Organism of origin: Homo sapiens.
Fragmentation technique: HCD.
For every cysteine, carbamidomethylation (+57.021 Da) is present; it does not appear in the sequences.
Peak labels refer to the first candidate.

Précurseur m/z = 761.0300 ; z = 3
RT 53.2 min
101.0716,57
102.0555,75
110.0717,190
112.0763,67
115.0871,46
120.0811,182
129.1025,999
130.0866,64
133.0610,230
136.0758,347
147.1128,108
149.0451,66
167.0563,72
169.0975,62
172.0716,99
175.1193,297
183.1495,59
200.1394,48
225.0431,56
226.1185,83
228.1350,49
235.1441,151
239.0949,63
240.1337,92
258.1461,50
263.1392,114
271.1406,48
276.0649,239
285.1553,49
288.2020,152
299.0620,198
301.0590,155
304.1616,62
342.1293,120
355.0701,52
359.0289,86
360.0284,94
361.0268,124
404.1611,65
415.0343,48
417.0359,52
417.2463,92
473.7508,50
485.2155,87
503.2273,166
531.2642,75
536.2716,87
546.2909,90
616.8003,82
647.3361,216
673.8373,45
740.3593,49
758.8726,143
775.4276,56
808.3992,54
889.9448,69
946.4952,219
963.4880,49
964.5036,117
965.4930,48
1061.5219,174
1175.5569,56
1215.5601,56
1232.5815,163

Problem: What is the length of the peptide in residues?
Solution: The peptide has 20 residues.

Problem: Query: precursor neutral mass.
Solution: (m/z − 1.00728) × 3 = 2280.068 Da.

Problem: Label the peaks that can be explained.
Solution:
mz,ion
175.1193,y1
304.1616,y2
417.2463,y3
546.2909,y4
647.3361,y5
775.4276,y6
946.4952,y8
473.7508,y8^2+
1061.5219,y9
531.2642,y9^2+
1175.5569,y10
1232.5815,y11
616.8003,y11^2+
758.8726,y14^2+
808.3992,y15^2+
889.9448,y16^2+
276.0649,b2
404.1611,b3
503.2273,b4
1215.5601,y11-NH3
485.2155,b4-H2O
271.1406,internal VGN
285.1553,internal GNL
102.0555,immonium E
136.0758,immonium Y

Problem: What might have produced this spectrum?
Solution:
  DCKVYVGNLGNN[Deamidated]GNKTELER: 0.90

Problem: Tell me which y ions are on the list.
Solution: y1, y2, y3, y4, y5, y6, y8, y9, y10, y11, y14, y15 and y16.

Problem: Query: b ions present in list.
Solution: b2, b3 and b4.